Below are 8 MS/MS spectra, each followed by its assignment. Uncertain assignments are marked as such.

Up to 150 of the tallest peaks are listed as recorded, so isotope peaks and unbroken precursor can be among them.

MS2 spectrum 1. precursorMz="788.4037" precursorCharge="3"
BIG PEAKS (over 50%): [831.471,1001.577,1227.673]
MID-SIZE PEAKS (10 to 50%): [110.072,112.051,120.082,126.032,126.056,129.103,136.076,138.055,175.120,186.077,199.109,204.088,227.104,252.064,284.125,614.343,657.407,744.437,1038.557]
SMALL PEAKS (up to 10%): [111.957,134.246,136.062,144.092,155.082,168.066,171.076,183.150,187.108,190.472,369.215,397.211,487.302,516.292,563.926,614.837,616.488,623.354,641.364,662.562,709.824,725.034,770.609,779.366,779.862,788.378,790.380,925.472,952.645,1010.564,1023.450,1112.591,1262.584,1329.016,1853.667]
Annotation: b3++ at 144.092 | int(PG) at 155.082 | y1 at 175.120 | int(TP) at 199.109 | int(PE) at 227.104 | int(PEG) at 284.125 | int(GLPE) at 397.211 | y4 at 487.302 | y12++ at 614.343 | b7-H2O at 623.354 | b7 at 641.364 | y6 at 657.407 | y7 at 744.437 | y8 at 831.471 | b11-H3PO4 at 925.472 | y10 at 1001.577 | b11 at 1023.450 | b12-H3PO4 at 1038.557 | y12 at 1227.673
Top candidate: KASTPGVTS[Phospho]GGLPEGLSSGLAQLR, tentative; or KASTPGVT[Phospho]SGGLPEGLSSGLAQLR, speculative; or KAST[Phospho]PGVTSGGLPEGLSSGLAQLR, speculative; or KAS[Phospho]TPGVTSGGLPEGLSSGLAQLR, speculative
Organism: Exaiptasia diaphana

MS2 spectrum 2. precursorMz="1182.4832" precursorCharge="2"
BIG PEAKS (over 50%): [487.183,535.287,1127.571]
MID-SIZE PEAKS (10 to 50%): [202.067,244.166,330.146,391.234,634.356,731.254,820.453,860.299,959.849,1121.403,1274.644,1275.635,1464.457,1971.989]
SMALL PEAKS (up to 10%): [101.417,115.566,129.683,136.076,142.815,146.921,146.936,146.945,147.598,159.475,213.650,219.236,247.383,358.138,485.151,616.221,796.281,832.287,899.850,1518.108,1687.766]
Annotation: Imm-Y at 136.076 | y2 at 244.166 | y3 at 391.234 | y5 at 535.287 | y6 at 634.356 | y8 at 820.453 | y11 at 1127.571 | y12 at 1274.644
Top candidate: [Acetyl]-TSY[Phospho]EEDENFGSYSVVGSFPK, tentative; or [Acetyl]-TS[Phospho]YEEDENFGSYSVVGSFPK, speculative; or [Acetyl]-T[Phospho]SYEEDENFGSYSVVGSFPK, speculative
Organism: Exaiptasia diaphana

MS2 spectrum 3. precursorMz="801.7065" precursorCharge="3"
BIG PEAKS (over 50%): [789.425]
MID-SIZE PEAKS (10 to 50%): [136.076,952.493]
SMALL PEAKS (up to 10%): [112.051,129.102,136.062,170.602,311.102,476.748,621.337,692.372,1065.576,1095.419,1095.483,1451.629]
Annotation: Imm-Y at 136.076 | y8++ at 476.748 | y5 at 621.337 | y6 at 692.372 | y7 at 789.425 | y8 at 952.493 | y9 at 1065.576 | b13 at 1451.629
Top candidate: KT[Phospho]PSGMANLNDELYPAAVFER, fair; or KTPS[Phospho]GMANLNDELYPAAVFER, speculative

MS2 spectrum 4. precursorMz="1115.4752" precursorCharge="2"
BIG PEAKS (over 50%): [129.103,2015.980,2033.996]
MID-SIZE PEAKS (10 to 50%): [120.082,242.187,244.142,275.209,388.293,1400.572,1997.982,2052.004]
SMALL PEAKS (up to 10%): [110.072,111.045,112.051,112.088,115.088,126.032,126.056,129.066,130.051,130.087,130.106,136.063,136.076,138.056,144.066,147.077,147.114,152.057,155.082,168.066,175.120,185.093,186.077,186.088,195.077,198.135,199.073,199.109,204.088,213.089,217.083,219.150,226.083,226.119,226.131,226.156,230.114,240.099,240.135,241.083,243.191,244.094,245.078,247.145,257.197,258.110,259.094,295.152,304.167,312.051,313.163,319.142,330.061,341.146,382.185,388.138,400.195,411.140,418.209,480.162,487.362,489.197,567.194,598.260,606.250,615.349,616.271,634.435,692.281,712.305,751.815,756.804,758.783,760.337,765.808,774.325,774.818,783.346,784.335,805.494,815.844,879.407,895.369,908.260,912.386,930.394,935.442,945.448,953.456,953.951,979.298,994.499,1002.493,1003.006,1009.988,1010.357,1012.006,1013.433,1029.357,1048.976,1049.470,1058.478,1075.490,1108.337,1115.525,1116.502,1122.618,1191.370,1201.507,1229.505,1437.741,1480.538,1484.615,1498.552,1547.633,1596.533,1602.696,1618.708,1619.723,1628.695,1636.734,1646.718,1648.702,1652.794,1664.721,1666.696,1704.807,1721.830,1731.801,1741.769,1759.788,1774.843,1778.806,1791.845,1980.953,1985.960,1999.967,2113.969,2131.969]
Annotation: Imm-R-NH3 at 112.088 | Imm-F at 120.082 | y1-H2O at 129.103 | y1-NH3 at 130.087 | y1-H2O isotope at 130.106 | y1 at 147.114 | b2-H2O at 226.131 | b2 at 244.142 | y2-H2O at 257.197 | y2 at 275.209 | b3-H3PO4 at 313.163 | y3 at 388.293 | b3 at 411.140 | b4-H3PO4 at 480.162 | y4 at 487.362 | b5-H3PO4 at 567.194 | y5 at 634.435 | y7 at 805.494 | b7 at 908.260 | b8 at 979.298 | b9-H3PO4 at 1010.357 | b9 at 1108.337 | y10 at 1122.618 | b10-H2O at 1191.370 | b14-H3PO4 at 1498.552 | b14 at 1596.533 | y16-H3PO4 at 1721.830
Top candidate: RSS[Phospho]S[Phospho]SENAETSENGFVLKK, tentative; or RS[Phospho]SS[Phospho]SENAETSENGFVLKK, speculative; or RSS[Phospho]SS[Phospho]ENAETSENGFVLKK, speculative; or RS[Phospho]SSS[Phospho]ENAETSENGFVLKK, speculative
Organism: Exaiptasia diaphana

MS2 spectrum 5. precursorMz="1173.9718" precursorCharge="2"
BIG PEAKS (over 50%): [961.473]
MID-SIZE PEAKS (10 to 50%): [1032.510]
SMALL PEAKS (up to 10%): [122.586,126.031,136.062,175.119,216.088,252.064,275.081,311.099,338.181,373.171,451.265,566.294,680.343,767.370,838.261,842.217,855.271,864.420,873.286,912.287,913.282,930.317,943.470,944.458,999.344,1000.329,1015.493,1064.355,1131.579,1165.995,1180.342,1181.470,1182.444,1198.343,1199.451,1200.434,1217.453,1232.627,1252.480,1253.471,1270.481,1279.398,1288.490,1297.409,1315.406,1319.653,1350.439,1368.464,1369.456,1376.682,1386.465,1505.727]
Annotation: y1 at 175.119 | y2 at 338.181 | y3 at 451.265 | y4 at 566.294 | y6 at 767.370 | b8 at 842.217 | y7 at 864.420 | b9-H3PO4 at 873.286 | y8-H2O at 943.470 | y8 at 961.473 | y9-NH3 at 1015.493 | y9 at 1032.510 | y10 at 1131.579 | b12-H2O at 1198.343 | b13-H3PO4 at 1217.453 | y11 at 1232.627 | b14-H3PO4 at 1288.490 | y12 at 1319.653 | b14-H2O at 1368.464 | b14-H2O isotope at 1369.456 | y13 at 1376.682 | b14 at 1386.465 | y14 at 1505.727
Top candidate: ASGNDS[Phospho]DDEGSTVAPPSNDIYR, tentative; or AS[Phospho]GNDSDDEGSTVAPPSNDIYR, speculative
Organism: Exaiptasia diaphana

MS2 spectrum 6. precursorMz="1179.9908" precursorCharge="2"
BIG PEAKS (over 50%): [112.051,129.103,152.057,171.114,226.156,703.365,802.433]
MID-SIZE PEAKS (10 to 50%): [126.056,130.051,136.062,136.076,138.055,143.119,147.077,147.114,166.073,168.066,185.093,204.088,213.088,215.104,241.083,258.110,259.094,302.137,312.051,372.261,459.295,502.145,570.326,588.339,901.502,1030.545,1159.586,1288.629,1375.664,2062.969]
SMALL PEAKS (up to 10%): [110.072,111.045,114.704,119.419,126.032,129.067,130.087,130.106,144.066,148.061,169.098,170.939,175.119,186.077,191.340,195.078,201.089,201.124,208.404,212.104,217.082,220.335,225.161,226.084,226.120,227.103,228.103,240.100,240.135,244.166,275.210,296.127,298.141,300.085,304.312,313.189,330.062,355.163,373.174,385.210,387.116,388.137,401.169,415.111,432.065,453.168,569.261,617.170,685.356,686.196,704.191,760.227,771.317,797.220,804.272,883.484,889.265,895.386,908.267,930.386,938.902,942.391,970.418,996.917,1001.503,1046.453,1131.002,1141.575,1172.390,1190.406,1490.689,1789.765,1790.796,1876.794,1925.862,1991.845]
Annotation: y1-H2O at 129.103 | y1-NH3 at 130.087 | y1-H2O isotope at 130.106 | a2 at 143.119 | y1 at 147.114 | b2 at 171.114 | int(SP) at 185.093 | int(VD) at 215.104 | int(SE) at 217.082 | int(PK) at 226.156 | int(EE-H2O) at 241.083 | int(EE) at 259.094 | y2 at 275.210 | int(VDS) at 302.137 | int(SPK) at 313.189 | y3 at 372.261 | b4 at 385.210 | int(EEE) at 388.137 | y4 at 459.295 | b6-H2O at 569.261 | y5-H2O at 570.326 | y5 at 588.339 | y6-H2O at 685.356 | y6 at 703.365 | b8-H3PO4 at 771.317 | y7 at 802.433 | y8-H2O at 883.484 | y16-H3PO4++ at 895.386 | y8 at 901.502 | y17-H3PO4++ at 938.902 | y9 at 1030.545 | prec-H3PO4++ at 1131.002 | y10-H2O at 1141.575 | y10 at 1159.586 | y11 at 1288.629 | y12 at 1375.664 | y13 at 1490.689 | y16-H3PO4 at 1789.765 | y17-H3PO4 at 1876.794 | y18-H3PO4 at 1991.845
Top candidate: AVVDSDS[Phospho]DDSEEEVVDESPKK, good; or AVVDS[Phospho]DSDDSEEEVVDESPKK, speculative
Modifications: phosphorylation on S7
Explained intensity: 58%
Backbone bonds with an ion: 15 of 20
Organism: Exaiptasia diaphana

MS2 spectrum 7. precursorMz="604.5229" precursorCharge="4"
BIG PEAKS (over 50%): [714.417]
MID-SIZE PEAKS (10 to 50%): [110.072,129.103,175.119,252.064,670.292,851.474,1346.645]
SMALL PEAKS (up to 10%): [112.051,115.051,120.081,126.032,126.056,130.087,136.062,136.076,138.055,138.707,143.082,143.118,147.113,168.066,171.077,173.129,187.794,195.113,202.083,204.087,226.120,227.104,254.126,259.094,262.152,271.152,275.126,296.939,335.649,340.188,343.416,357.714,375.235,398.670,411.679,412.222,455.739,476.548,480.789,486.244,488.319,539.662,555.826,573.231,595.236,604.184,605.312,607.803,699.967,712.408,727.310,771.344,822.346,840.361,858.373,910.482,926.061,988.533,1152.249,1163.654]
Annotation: Imm-H at 110.072 | y1 at 175.119 | int(PE) at 227.104 | b2-NH3 at 254.126 | y2 at 262.152 | b2 at 271.152 | int(HH) at 275.126 | b6-H3PO4++ at 335.649 | int(PEI) at 340.188 | y6++ at 357.714 | y3 at 375.235 | b4 at 486.244 | y4 at 488.319 | y10-H2O++ at 607.803 | b6-H3PO4 at 670.292 | y6 at 714.417 | b7-H3PO4 at 771.344 | y7 at 851.474 | b8-H3PO4 at 858.373 | y8 at 988.533 | y11 at 1346.645
Top candidate: NRSQS[Phospho]DTSLNEDHHPEIISR, good; or NRS[Phospho]QSDTSLNEDHHPEIISR, speculative
Modifications: phosphorylation on S5
Explained intensity: 62%
Backbone bonds with an ion: 10 of 19
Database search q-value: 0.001

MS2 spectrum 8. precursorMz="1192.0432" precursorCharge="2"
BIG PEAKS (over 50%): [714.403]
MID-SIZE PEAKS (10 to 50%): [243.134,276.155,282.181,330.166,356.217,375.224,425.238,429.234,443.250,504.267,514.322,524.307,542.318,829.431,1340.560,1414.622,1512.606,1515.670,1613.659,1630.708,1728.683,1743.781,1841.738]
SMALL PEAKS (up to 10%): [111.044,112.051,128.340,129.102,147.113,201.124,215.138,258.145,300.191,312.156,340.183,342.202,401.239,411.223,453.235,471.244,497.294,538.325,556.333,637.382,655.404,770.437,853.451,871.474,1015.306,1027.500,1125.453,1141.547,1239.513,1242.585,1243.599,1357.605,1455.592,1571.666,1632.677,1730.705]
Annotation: y1-H2O at 129.102 | y1 at 147.113 | int(SL) at 201.124 | int(LE-CO) at 215.138 | int(LE) at 243.134 | y2-H2O at 258.145 | y2 at 276.155 | b3-H2O at 282.181 | b3 at 300.191 | int(SLE-H2O) at 312.156 | int(SLE) at 330.166 | int(PLE) at 340.183 | int(LLD) at 342.202 | int(LEL) at 356.217 | y3 at 375.224 | a4 at 401.239 | b4-H2O at 411.223 | b4 at 429.234 | int(SLEL) at 443.250 | int(ELLD) at 471.244 | y4 at 504.267 | a5 at 514.322 | b5-H2O at 524.307 | b5 at 542.318 | b6 at 655.404 | y6 at 714.403 | b7 at 770.437 | y7 at 829.431 | b8 at 871.474 | y9-H3PO4 at 1027.500 | y10-H3PO4 at 1141.547 | y10 at 1239.513 | y11-H3PO4 at 1242.585 | y11 at 1340.560 | y12-H3PO4 at 1357.605 | y13-H3PO4 at 1414.622 | y12 at 1455.592 | y13 at 1512.606 | y14-H3PO4 at 1515.670 | y14 at 1613.659 | y15-H3PO4 at 1630.708 | y15 at 1728.683 | y16-H3PO4 at 1743.781
Top candidate: VSLELLDTGDTNS[Phospho]EDPLEVEK, firm
Modifications: phosphorylation on S13
Explained intensity: 87%
Backbone bonds with an ion: 15 of 20
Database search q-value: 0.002
Organism: Exaiptasia diaphana

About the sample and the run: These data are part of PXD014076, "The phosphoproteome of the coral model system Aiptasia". The sample originates from Exaiptasia diaphana. Phosphoproteomics of the sea anemone Aiptasia comparing aposymbiotic (symbiont-free) and symbiotic anemones. Enzymatic digestion was performed using trypsin. Processing: isotope clusters collapsed and converted to charge 1; other peaks left as measured.